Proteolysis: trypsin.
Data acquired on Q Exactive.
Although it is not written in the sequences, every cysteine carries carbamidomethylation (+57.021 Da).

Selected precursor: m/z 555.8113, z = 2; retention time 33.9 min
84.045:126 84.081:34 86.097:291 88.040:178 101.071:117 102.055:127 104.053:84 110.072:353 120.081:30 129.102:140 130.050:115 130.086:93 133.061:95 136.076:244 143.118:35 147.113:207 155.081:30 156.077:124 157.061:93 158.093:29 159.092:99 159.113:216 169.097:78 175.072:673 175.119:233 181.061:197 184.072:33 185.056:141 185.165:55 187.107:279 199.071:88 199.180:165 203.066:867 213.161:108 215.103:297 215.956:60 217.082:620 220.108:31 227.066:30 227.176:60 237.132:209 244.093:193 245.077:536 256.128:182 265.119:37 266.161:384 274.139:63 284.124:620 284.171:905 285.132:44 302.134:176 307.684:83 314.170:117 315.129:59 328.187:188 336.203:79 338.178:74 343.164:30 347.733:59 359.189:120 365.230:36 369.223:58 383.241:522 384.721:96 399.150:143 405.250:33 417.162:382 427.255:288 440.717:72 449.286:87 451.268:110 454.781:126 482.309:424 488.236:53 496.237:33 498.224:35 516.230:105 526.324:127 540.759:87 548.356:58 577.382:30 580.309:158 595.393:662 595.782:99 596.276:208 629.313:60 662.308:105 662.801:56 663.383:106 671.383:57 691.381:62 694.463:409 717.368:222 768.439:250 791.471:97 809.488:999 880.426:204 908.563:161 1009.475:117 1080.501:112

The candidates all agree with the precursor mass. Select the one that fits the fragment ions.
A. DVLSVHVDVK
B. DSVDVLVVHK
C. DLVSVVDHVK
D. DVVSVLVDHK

B. Matched b and y ion counts: 3 for A, 16 for B, 3 for C and 4 for D.

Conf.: confident
Ion assignments: 147.11 y1, 284.17 y2, 383.24 y3, 482.31 y4, 595.39 y5, 694.46 y6, 347.73 y6²⁺, 809.49 y7, 405.25 y7²⁺, 908.56 y8, 454.78 y8²⁺, 203.07 b2, 302.13 b3, 417.16 b4, 516.23 b5, 629.31 b6, 129.10 y1-H2O, 130.09 y1-NH3, 266.16 y2-H2O, 365.23 y3-H2O, 791.47 y7-H2O, 185.06 b2-H2O, 284.12 b3-H2O, 399.15 b4-H2O, 498.22 b5-H2O, 88.04 a1, 175.07 a2, 274.14 a3, 488.24 a5, 159.11 int. SV-CO, 169.10 int. SV-H2O, 185.17 int. VL-CO, 187.11 int. SV, 213.16 int. VL, 215.10 int. VD, 314.17 int. VDV, 328.19 int. DVL, 336.20 int. VVH, 427.26 int. VDVL, 449.29 int. LVVH, 84.08 Imm-K-NH3, 86.10 Imm-L/I, 110.07 Imm-H
Another precursor seems to contribute: DEVDQAEYHELYR/3 at m/z 556.25, with 175.12 y1, 245.08 b2, 451.27 y3, 580.31 y4, 717.37 y5, 880.43 y6, 1009.48 y7